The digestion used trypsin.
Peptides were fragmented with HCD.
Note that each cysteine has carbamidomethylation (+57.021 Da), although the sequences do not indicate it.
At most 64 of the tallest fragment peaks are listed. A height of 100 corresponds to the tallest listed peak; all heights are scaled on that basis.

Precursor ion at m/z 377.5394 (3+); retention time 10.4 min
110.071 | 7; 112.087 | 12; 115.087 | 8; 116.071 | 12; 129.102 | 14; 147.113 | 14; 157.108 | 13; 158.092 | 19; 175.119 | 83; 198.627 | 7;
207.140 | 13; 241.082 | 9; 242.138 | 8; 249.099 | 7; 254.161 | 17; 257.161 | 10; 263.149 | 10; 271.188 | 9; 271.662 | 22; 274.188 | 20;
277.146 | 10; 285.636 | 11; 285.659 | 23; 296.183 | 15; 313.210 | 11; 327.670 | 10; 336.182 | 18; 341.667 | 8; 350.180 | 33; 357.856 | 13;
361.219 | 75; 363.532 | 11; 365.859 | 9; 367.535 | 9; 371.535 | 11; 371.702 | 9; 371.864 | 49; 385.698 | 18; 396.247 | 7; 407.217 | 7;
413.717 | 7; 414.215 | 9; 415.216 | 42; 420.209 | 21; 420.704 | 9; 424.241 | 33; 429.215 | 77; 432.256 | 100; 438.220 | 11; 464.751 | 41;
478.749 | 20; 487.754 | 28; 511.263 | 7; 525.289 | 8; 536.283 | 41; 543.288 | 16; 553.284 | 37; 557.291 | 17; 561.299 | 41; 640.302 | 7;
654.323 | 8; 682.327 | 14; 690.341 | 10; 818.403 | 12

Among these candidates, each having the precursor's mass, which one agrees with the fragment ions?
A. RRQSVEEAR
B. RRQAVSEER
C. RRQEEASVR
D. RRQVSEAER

Option: C; peptide: RRQEEASVR.

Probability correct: 0.99
Assigned peaks: {"432.256": "y4", "175.119": "y1", "429.215": "b7++", "361.219": "y3", "371.864": "parent-NH3+++", "561.299": "y5", "553.284": "b4-NH3", "350.180": "b5++", "424.241": "b3-NH3", "487.754": "y8++", "285.659": "b4++", "420.209": "b7-H2O++", "274.188": "y2", "478.749": "b8++", "158.092": "y1-NH3", "385.698": "b6++", "543.288": "y5-H2O", "296.183": "b2-NH3", "682.327": "b5-NH3", "157.108": "b2++", "818.403": "y7", "112.087": "immonium R-NH3", "371.535": "parent-H2O+++", "313.210": "b2", "257.161": "y2-NH3", "277.146": "b4-NH3++", "690.341": "y6", "420.704": "b7-NH3++", "341.667": "b5-NH3++"}